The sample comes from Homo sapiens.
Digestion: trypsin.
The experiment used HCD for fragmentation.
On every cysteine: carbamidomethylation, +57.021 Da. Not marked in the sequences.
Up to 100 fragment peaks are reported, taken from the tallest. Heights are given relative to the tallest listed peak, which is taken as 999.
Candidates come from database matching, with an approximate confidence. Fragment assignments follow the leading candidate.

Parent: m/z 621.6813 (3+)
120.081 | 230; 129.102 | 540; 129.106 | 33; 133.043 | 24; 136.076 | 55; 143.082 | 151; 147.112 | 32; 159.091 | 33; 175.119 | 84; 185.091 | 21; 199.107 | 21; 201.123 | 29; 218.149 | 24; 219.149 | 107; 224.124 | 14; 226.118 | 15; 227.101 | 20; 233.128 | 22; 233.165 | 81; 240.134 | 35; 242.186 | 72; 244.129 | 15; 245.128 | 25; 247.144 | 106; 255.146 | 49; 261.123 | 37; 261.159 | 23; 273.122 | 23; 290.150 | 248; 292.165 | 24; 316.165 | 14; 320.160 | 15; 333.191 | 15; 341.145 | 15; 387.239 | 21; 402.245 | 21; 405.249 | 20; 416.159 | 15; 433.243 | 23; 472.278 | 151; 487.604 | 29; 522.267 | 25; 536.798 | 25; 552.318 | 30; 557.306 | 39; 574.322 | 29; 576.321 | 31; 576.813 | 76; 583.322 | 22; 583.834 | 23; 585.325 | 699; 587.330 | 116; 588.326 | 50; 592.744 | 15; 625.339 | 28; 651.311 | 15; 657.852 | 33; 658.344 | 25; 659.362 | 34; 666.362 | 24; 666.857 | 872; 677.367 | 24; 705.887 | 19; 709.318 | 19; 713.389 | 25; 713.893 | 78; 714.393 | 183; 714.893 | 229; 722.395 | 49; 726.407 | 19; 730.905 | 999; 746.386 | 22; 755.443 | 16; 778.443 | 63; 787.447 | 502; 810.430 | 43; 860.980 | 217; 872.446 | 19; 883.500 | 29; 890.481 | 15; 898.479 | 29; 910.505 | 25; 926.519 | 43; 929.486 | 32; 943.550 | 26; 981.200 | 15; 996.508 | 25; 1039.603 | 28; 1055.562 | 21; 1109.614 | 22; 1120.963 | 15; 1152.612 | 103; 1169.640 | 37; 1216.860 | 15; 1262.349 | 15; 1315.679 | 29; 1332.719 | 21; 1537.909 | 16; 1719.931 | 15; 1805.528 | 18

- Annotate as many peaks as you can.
  175.119 y1, 587.330 y5, 943.550 y8, 472.278 y8++, 536.798 y9++, 1169.640 y10, 585.325 y10++, 666.857 y11++, 730.905 y12++, 487.604 y12+++, 787.447 y13++, 860.980 y14++, 574.322 y14+++, 143.082 b1, 290.150 b2, 255.146 y2-NH3, 726.407 y6-NH3, 926.519 y8-NH3, 1055.562 y9-NH3, 1152.612 y10-NH3, 576.321 y10-H2O++, 576.813 y10-NH3++, 1315.679 y11-NH3, 657.852 y11-H2O++, 658.344 y11-NH3++, 722.395 y12-NH3++, 778.443 y13-H2O++, 677.367 b5-NH3, 713.893 b12-H2O++, 714.393 b12-NH3++, 199.107 internal PE-CO, 201.123 internal SL, 227.101 internal PE, 233.128 internal YP-CO, 233.165 internal FL-CO, 242.186 internal LK, 245.128 internal FP, 261.123 internal YP, 261.159 internal FL, 292.165 internal KY, 316.165 internal PAF, 405.249 internal LKY, 552.318 internal FLKY, 583.322 internal PESLR, 120.081 F immonium, 136.076 Y immonium, 714.893 b12-NH3++ isotope

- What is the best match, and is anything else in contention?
  (+43.01)-VFLKYPESLRPAFPR, probability 99%